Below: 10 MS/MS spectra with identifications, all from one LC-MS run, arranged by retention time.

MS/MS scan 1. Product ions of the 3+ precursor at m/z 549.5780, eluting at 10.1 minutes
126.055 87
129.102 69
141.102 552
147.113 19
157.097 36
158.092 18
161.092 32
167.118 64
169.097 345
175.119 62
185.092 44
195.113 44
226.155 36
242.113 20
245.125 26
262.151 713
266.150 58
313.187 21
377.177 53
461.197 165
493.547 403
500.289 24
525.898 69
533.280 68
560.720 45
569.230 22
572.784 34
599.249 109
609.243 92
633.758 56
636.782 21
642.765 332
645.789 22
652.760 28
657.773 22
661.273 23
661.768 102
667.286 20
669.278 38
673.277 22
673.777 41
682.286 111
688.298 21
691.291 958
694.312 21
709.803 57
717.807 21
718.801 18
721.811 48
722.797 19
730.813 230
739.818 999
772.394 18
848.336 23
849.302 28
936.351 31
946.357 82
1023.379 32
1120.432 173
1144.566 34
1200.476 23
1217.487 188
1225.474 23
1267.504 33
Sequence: APPPSGSTSC[+57.0215]GDRDSR, 99%
Modified residues: carbamidomethylation on C10
Error: +0.4 ppm
Matched intensity: 77%
Protein match: Splicing factor, arginine/serine-rich 19 (SCAF1, Q9H7N4)
Observed mass: 1645.712 Da
Labelled peaks: 141.102 = a2; 157.097 = int. PS-CO; 158.092 = y1-NH3; 167.118 = int. PP-CO; 169.097 = b2; 175.119 = y1; 185.092 = int. PS; 195.113 = int. PP; 242.113 = int. PSG; 245.125 = y2-NH3; 262.151 = y2; 266.150 = b3; 377.177 = y3; 461.197 = y13+++; 493.547 = y14+++; 525.898 = y15+++; 533.280 = y4; 599.249 = y11++; 633.758 = y12-H2O++; 642.765 = y12++; 682.286 = y13-H2O++; 688.298 = y6-NH3; 691.291 = y13++; 730.813 = y14-H2O++; 739.818 = y14++; 848.336 = y7-NH3; 1267.504 = y12-NH3

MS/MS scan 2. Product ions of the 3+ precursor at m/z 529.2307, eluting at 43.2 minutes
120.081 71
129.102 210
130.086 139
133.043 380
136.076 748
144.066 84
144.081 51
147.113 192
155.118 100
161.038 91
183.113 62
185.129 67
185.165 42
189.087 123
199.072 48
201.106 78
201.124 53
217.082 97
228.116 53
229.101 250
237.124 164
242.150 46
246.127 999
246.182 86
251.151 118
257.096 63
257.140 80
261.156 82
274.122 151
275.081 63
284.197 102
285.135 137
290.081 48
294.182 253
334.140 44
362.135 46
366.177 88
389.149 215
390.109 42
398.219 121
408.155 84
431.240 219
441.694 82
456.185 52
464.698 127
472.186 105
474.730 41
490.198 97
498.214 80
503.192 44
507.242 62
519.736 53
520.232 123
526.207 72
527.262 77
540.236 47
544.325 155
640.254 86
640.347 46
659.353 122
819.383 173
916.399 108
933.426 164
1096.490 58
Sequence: C[+57.0215]LDTYNC[+57.0215]DLHFK, 99%
Modified residues: carbamidomethylation on C1 and carbamidomethylation on C7
Error: +0.1 ppm
Matched intensity: 69%
Protein match: Heterogeneous nuclear ribonucleoprotein U (HNRNPU, Q00839)
Observed mass: 1584.670 Da
Labelled peaks: 120.081 = immonium F; 129.102 = y1-H2O; 130.086 = y1-NH3; 133.043 = a1; 136.076 = immonium Y; 147.113 = y1; 189.087 = int. DT-CO; 199.072 = int. DT-H2O; 217.082 = int. DT; 246.127 = a2; 251.151 = int. LH; 257.140 = int. HF-CO; 274.122 = b2; 275.081 = int. NC[+57.0215]; 285.135 = int. HF; 294.182 = y2; 366.177 = int. DLH; 389.149 = b3; 390.109 = int. NC[+57.0215]D; 398.219 = int. LHF; 431.240 = y3; 472.186 = b4-H2O; 490.198 = b4; 503.192 = int. NC[+57.0215]DL; 526.207 = int. C[+57.0215]DLH; 540.236 = y8-NH3++; 544.325 = y4; 659.353 = y5; 819.383 = y6; 916.399 = y7-NH3; 933.426 = y7; 1096.490 = y8

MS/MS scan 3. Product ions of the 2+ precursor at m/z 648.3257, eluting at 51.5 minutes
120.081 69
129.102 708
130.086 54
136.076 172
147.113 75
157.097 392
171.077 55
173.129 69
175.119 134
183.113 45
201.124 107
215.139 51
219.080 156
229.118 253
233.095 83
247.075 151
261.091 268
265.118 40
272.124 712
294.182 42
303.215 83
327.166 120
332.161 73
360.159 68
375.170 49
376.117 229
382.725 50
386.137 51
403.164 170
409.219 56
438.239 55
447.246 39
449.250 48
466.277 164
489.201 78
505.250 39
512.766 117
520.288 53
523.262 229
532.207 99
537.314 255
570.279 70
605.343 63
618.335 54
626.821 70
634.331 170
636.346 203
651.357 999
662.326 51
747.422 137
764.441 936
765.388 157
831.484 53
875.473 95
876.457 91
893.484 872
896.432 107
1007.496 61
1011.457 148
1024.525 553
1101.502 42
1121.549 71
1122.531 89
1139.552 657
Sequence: [+43.0058]-LDMEINAYRK, 99%
Modified residues: carbamylation on the N-terminus
Error: +2.2 ppm
Matched intensity: 79%
Protein match: Lamin-B2 (LMNB2, Q03252)
Observed mass: 1294.637 Da
Labelled peaks: 129.102 = a1; 130.086 = y1-NH3; 136.076 = immonium Y; 147.113 = y1; 157.097 = b1; 219.080 = int. DM-CO; 233.095 = int. ME-CO; 247.075 = int. DM; 261.091 = int. ME; 272.124 = b2; 303.215 = y2; 375.170 = a3; 376.117 = int. DME; 382.725 = y6++; 403.164 = b3; 438.239 = y7-H2O++; 447.246 = y7++; 449.250 = y3-NH3; 466.277 = y3; 489.201 = int. DMEI; 505.250 = int. NAYR; 512.766 = y8++; 520.288 = y4-NH3; 532.207 = b4; 537.314 = y4; 570.279 = y9++; 634.331 = y5-NH3; 651.357 = y5; 747.422 = y6-NH3; 764.441 = y6; 875.473 = y7-H2O; 876.457 = y7-NH3; 893.484 = y7; 1007.496 = y8-NH3; 1024.525 = y8; 1121.549 = y9-H2O; 1122.531 = y9-NH3; 1139.552 = y9

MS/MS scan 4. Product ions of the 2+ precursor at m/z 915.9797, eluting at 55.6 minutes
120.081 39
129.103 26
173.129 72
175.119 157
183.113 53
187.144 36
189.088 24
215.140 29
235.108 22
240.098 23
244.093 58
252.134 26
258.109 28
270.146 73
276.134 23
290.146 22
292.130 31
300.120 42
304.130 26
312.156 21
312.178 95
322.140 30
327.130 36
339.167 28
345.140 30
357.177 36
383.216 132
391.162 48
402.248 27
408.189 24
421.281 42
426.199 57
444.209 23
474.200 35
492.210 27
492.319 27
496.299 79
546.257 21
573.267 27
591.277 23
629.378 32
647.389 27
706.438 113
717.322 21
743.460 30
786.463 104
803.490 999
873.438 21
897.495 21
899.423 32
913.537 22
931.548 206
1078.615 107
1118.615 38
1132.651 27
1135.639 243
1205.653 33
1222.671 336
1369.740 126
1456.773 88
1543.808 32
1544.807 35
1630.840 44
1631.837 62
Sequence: VTSSSFSGFQPPLLAHR, 99%
Modified residues: none
Error: +1.3 ppm
Matched intensity: 81%
Protein match: Differentially expressed in FDCP 6 homolog (DEF6, Q9H4E7)
Observed mass: 1829.945 Da
Labelled peaks: 120.081 = immonium F; 173.129 = a2; 175.119 = y1; 183.113 = b2-H2O; 189.088 = int. TS; 235.108 = int. SF; 270.146 = b3-H2O; 276.134 = int. FQ; 292.130 = int. FSG; 304.130 = int. SSF-H2O; 312.178 = y2; 322.140 = int. SSF; 357.177 = b4-H2O; 383.216 = y3; 421.281 = int. PPLL; 444.209 = b5-H2O; 492.319 = int. PPLLA; 496.299 = y4; 591.277 = b6-H2O; 629.378 = int. PPLLAH; 706.438 = y6; 786.463 = y7-NH3; 803.490 = y7; 931.548 = y8; 1078.615 = y9; 1118.615 = y10-NH3; 1135.639 = y10; 1205.653 = y11-NH3; 1222.671 = y11; 1369.740 = y12; 1456.773 = y13; 1543.808 = y14; 1544.807 = y14 iso1; 1630.840 = y15; 1631.837 = y15 iso1

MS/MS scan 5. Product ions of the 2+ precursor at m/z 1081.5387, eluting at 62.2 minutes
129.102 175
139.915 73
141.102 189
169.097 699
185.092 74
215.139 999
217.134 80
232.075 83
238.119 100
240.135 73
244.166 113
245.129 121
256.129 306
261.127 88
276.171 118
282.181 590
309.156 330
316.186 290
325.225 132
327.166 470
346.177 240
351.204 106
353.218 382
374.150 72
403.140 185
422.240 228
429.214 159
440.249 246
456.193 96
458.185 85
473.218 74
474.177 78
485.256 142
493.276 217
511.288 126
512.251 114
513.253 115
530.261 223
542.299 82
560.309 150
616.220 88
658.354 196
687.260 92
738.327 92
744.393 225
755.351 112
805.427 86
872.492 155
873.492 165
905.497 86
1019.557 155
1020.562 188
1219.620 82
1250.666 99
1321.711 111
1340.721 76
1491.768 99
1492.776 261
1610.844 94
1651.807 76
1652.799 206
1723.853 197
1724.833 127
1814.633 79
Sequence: SAPALAC[+57.0215]GNAMVFKPSPFTPV, 98%
Modified residues: carbamidomethylation on C7
Error: -3.3 ppm
Matched intensity: 58%
Protein match: 4-trimethylaminobutyraldehyde dehydrogenase (ALDH9A1, P49189)
Observed mass: 2161.063 Da
Labelled peaks: 215.139 = y2; 238.119 = b3-H2O; 240.135 = int. APA; 256.129 = b3; 282.181 = int. PAL; 309.156 = b4-H2O; 316.186 = y3; 327.166 = b4; 346.177 = int. PFT; 353.218 = int. APAL; 374.150 = int. GNAM; 403.140 = int. AC[+57.0215]GN; 422.240 = b5-H2O; 429.214 = int. PSPF; 440.249 = b5; 493.276 = b6-H2O; 511.288 = b6; 513.253 = int. PALAC[+57.0215]; 530.261 = int. PSPFT; 542.299 = y5-H2O; 560.309 = y5; 744.393 = y7; 872.492 = y8; 873.492 = y8 iso1; 1019.557 = y9; 1020.562 = y9 iso1; 1491.768 = y14; 1651.807 = y15

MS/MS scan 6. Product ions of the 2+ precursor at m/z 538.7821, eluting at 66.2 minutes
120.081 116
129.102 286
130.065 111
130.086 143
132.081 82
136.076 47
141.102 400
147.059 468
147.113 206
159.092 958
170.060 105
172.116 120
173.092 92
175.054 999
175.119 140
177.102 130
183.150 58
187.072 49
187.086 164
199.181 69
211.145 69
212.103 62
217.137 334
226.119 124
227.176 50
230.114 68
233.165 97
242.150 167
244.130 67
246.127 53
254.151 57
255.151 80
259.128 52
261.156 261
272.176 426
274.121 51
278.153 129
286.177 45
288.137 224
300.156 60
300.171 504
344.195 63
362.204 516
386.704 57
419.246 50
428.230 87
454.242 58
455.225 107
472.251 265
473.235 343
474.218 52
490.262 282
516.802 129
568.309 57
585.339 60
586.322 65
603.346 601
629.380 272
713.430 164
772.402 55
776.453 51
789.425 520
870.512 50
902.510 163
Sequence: [+43.0058]-MLWLQTNK, 99%
Modified residues: carbamylation on the N-terminus
Error: +1.1 ppm
Matched intensity: 68%
Protein match: F-actin-capping protein subunit beta (CAPZB, P47756)
Observed mass: 1075.550 Da
Labelled peaks: 129.102 = y1-H2O; 130.086 = y1-NH3; 147.059 = a1; 147.113 = y1; 159.092 = immonium W; 175.054 = b1; 212.103 = int. QT-H2O; 230.114 = int. QT; 242.150 = int. LQ; 244.130 = y2-NH3; 261.156 = y2; 272.176 = int. LW-CO; 288.137 = b2; 300.171 = int. LW; 344.195 = y3-H2O; 362.204 = y3; 386.704 = y6-NH3++; 428.230 = int. WLQ; 472.251 = y4-H2O; 473.235 = y4-NH3; 474.218 = b3; 490.262 = y4; 585.339 = y5-H2O; 586.322 = y5-NH3; 603.346 = y5; 772.402 = y6-NH3; 789.425 = y6; 902.510 = y7

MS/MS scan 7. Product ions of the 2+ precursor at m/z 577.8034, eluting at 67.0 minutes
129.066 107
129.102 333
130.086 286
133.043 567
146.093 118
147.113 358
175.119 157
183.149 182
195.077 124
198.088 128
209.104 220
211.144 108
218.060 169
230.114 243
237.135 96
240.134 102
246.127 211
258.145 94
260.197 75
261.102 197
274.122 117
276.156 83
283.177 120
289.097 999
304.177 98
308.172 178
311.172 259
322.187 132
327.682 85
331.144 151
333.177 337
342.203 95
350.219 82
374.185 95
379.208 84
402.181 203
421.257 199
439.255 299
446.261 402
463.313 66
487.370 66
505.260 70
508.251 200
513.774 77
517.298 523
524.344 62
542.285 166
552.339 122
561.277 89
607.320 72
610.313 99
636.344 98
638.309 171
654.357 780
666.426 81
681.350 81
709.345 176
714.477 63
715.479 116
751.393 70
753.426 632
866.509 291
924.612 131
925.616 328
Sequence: AGC[+57.0215]LVHALGEK, 99%
Modified residues: carbamidomethylation on C3
Error: +0.8 ppm
Matched intensity: 71%
Protein match: Deoxynucleoside triphosphate triphosphohydrolase SAMHD1 (SAMHD1, Q9Y3Z3)
Observed mass: 1153.592 Da
Labelled peaks: 129.066 = b2; 129.102 = y1-H2O; 130.086 = y1-NH3; 133.043 = immonium C(cam); 147.113 = y1; 209.104 = int. HA; 218.060 = int. GC[+57.0215]; 237.135 = int. VH; 246.127 = int. C[+57.0215]L-CO; 258.145 = y2-H2O; 261.102 = a3; 274.122 = int. C[+57.0215]L; 276.156 = y2; 289.097 = b3; 308.172 = int. VHA; 322.187 = int. HAL; 327.682 = y6++; 331.144 = int. GC[+57.0215]L; 333.177 = y3; 350.219 = int. LVH; 374.185 = a4; 379.208 = int. HALG; 402.181 = b4; 421.257 = int. LVHA; 446.261 = y4; 505.260 = y9-NH3++; 513.774 = y9++; 517.298 = y5; 542.285 = y10++; 610.313 = a6; 636.344 = y6-H2O; 638.309 = b6; 654.357 = y6; 681.350 = a7; 709.345 = b7; 753.426 = y7; 866.509 = y8

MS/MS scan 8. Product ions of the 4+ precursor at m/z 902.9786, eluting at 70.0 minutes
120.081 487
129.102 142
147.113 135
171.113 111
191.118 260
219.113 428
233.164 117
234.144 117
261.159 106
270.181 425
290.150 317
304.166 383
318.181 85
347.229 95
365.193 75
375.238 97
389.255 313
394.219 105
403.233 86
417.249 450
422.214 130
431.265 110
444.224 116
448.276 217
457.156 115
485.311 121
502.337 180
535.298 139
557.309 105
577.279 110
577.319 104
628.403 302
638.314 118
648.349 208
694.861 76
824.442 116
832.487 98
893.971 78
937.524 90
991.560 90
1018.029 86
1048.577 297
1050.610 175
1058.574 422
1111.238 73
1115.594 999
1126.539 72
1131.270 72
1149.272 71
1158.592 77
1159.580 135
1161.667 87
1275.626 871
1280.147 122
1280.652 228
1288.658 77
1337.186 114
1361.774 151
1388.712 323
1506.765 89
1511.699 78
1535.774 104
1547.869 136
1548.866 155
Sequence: FAALLGNHILPDEDLASFHWSLLGPEHPLASLK, 90%
Modified residues: none
Error: +0.7 ppm
Matched intensity: 37%
Protein match: Constitutive coactivator of PPAR-gamma-like protein 1 (FAM120A, Q9NZB2)
Observed mass: 3607.885 Da
Labelled peaks: 120.081 = immonium F; 129.102 = y1-H2O; 147.113 = y1; 191.118 = a2; 219.113 = b2; 290.150 = b3; 347.229 = y3; 365.193 = int. NHI; 375.238 = a4; 403.233 = b4; 422.214 = int. LGNH; 457.156 = int. PDED; 628.403 = y6; 824.442 = b8; 937.524 = b9; 991.560 = y9; 1048.577 = y10; 1050.610 = b10; 1161.667 = y11; 1280.147 = y23++; 1280.652 = y23++ iso1; 1361.774 = y13; 1506.765 = b14; 1547.869 = y14; 1548.866 = y14 iso1

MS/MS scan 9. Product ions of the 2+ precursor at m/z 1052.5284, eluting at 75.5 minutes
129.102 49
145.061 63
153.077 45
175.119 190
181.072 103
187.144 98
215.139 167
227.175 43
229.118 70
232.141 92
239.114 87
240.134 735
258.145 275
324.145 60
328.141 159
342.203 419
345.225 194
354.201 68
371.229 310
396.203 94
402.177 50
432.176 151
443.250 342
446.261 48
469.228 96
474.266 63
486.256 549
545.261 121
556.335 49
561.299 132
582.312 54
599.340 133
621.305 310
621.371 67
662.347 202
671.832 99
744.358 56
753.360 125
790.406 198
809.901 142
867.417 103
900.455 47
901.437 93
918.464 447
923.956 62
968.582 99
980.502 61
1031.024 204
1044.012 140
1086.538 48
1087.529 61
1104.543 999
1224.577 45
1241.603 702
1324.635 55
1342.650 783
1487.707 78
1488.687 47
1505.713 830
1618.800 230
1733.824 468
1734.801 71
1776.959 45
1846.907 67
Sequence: [+43.0058]-TLLDIYTHWQQTSELGR, 99%
Modified residues: carbamylation on the N-terminus
Error: +1.8 ppm
Matched intensity: 82%
Protein match: Treacle protein (TCOF1, Q13428)
Observed mass: 2103.042 Da
Labelled peaks: 145.061 = b1; 175.119 = y1; 227.175 = int. LL; 229.118 = int. LD; 232.141 = y2; 239.114 = int. TH; 240.134 = b2-H2O; 258.145 = b2; 324.145 = int. HW; 342.203 = int. LLD; 345.225 = y3; 371.229 = b3; 402.177 = int. YTH; 474.266 = y4; 486.256 = b4; 561.299 = y5; 599.340 = b5; 621.305 = y10++; 662.347 = y6; 671.832 = y11++; 744.358 = y12-H2O++; 753.360 = y12++; 790.406 = y7; 809.901 = y13++; 867.417 = y14++; 900.455 = y8-H2O; 901.437 = y8-NH3; 918.464 = y8; 923.956 = y15++; 980.502 = y16++; 1044.012 = parent-NH3++; 1086.538 = y9-H2O; 1104.543 = y9; 1224.577 = y10-NH3; 1241.603 = y10; 1324.635 = y11-H2O; 1342.650 = y11; 1487.707 = y12-H2O; 1488.687 = y12-NH3; 1505.713 = y12; 1618.800 = y13; 1733.824 = y14; 1846.907 = y15

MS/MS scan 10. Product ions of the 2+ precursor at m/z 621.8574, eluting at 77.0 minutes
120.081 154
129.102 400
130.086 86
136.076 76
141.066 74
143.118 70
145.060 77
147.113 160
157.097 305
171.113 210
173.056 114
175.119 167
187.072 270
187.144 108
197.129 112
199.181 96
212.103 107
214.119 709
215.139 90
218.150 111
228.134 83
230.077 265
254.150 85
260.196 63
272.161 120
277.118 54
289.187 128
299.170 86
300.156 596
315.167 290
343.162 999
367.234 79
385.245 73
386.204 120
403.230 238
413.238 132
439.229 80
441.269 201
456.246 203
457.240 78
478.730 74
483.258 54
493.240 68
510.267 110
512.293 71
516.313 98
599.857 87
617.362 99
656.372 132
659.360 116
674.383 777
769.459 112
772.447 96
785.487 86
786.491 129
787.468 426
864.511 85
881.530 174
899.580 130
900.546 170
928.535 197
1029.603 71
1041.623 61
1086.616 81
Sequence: [+43.0058]-LGELIGTLNAAK, 99%
Modified residues: carbamylation on the N-terminus
Error: +1.8 ppm
Matched intensity: 70%
Protein match: Triosephosphate isomerase (TPI1, P60174)
Observed mass: 1241.700 Da
Labelled peaks: 129.102 = a1; 130.086 = y1-NH3; 143.118 = int. IG-CO; 147.113 = y1; 157.097 = b1; 171.113 = int. IG; 187.072 = int. GE; 187.144 = int. TL-CO; 197.129 = int. TL-H2O; 214.119 = b2; 215.139 = int. TL; 218.150 = y2; 228.134 = int. LN; 272.161 = y3-NH3; 289.187 = y3; 299.170 = int. LNA; 300.156 = int. GEL; 315.167 = a3; 343.162 = b3; 385.245 = int. LIGT; 386.204 = y4-NH3; 403.230 = y4; 413.238 = int. GELI; 456.246 = b4; 516.313 = y5; 617.362 = y6; 656.372 = y7-H2O; 674.383 = y7; 769.459 = y8-H2O; 787.468 = y8; 900.546 = y9; 1029.603 = y10; 1086.616 = y11

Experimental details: The sample was sourced from Homo sapiens. Ion dissociation was performed by HCD.